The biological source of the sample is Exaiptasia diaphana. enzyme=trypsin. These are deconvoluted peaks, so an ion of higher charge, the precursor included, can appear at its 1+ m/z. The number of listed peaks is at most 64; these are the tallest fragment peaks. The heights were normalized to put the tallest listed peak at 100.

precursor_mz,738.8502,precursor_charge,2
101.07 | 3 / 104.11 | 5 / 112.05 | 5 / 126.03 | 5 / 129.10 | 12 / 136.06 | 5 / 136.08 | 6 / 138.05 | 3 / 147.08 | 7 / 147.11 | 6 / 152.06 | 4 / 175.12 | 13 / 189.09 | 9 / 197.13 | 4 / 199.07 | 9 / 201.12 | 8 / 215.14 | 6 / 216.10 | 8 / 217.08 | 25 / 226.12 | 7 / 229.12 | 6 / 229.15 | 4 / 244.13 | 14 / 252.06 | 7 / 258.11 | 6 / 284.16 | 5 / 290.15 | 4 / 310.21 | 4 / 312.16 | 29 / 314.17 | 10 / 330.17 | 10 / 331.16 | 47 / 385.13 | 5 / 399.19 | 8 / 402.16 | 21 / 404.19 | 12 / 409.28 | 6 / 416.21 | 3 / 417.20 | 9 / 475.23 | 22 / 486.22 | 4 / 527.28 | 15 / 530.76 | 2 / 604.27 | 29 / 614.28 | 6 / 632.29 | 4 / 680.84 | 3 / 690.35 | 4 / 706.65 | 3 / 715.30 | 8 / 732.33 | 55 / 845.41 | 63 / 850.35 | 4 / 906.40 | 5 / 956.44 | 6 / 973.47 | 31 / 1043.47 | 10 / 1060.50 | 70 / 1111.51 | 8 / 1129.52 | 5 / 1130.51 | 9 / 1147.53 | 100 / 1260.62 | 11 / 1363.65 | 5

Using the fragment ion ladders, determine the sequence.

With a charge of 2+, the precursor at m/z 738.8502 amounts to 1475.686 Da as a neutral molecule.

y-ion ladder, read starting at the C-terminus, from H2O plus a proton (19.018):
y1 175.12: +156.10 = R
y2 290.15: +115.03 = D
y3 404.19: +114.04 = N
y4 475.23: +71.04 = A
y5 604.27: +129.04 = E
y6 732.33: +128.06 = Q
y7 845.41: +113.08 = L/I
y8 973.47: +128.06 = Q
y9 1060.50: +87.03 = S
y10 1147.53: +87.03 = S
y11 1260.62: +113.09 = L/I
From the last y ion up to MH+: 216.07 = maybe D + T, or E + S; order not shown

b ions: N-terminus first, starting mass one proton (1.007):
b2 217.08: +216.07 = maybe D + T, or E + S; order not shown
b3 330.17: +113.09 = L/I
b4 417.20: +87.03 = S
b6 632.29: +215.09 = maybe N + T, or Q + S; order not shown

So far the sequence reads [gap 216.07]LSSQLQEANDR, with masses in place of the unread parts. Read L as L or I.

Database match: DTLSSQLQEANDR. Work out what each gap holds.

216.07 = DT (calculated 216.075)
Its calculated mass is 1475.685 Da, and the precursor gives 1475.686.

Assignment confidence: near certain
Annotation:
y10: 1147.53
y9: 1060.50
y7: 845.41
y6: 732.33
y8: 973.47
b3-H2O: 312.16
y5: 604.27
b2: 217.08
y4: 475.23
y1: 175.12
y3: 404.19
y11: 1260.62
y9-NH3: 1043.47
b3: 330.17
a2: 189.09
b2-H2O: 199.07
b4: 417.20
y10-NH3: 1130.51
b4-H2O: 399.19
int. LS: 201.12
y6-NH3: 715.30
int. SQ: 216.10
b6-H2O: 614.28
int. QE: 258.11
int. TL: 215.14
y8-NH3: 956.44
y10-H2O: 1129.52
y2: 290.15
int. TL-H2O: 197.13
b6: 632.29
b5-H2O: 486.22
int. LSSQ: 416.21
imm. Q: 101.07
y9++: 530.76